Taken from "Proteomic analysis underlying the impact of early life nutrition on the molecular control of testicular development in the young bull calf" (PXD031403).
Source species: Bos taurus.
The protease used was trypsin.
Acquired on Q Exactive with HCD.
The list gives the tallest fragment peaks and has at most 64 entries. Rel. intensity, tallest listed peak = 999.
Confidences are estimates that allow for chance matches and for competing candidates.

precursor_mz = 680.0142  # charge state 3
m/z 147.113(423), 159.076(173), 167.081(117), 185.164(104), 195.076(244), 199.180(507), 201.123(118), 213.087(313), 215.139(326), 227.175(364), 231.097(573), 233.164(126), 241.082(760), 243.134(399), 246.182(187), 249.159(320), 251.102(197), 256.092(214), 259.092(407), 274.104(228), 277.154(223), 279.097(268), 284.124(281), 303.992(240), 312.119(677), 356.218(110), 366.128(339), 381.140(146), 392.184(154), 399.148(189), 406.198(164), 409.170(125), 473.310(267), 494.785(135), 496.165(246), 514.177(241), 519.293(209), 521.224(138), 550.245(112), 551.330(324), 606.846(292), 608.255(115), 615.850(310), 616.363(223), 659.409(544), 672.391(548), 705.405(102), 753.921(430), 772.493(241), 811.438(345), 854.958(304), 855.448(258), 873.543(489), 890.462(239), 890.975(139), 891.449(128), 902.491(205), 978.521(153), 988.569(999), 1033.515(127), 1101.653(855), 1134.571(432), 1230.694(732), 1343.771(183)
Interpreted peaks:
ion	m/z
y1	147.113
AS internal	159.076
TI internal	215.139
a2	231.097
b2-H2O	241.082
LE internal	243.134
y2	246.182
YL-CO internal	249.159
DY-CO internal	251.102
ASD-H2O internal	256.092
b2	259.092
ASD internal	274.104
YL internal	277.154
DY internal	279.097
b3-H2O	312.119
LEL internal	356.218
SDY internal	366.128
DYL internal	392.184
b4-H2O	399.148
YLE internal	406.198
y4	473.310
y8²⁺	494.785
b5-H2O	514.177
DYLE internal	521.224
y9²⁺	551.330
y10-H2O²⁺	606.846
y10²⁺	615.850
y5	659.409
y11²⁺	672.391
y12²⁺	753.921
y6	772.493
y13²⁺	811.438
y14²⁺	854.958
y7	873.543
y15²⁺	890.462
y8	988.569
y9	1101.653
y10	1230.694
y11	1343.771
Ranked matches: {"EEASDYLELDTIK(cm)NLVK": 0.75}
Measured neutral mass: 2037.021 Da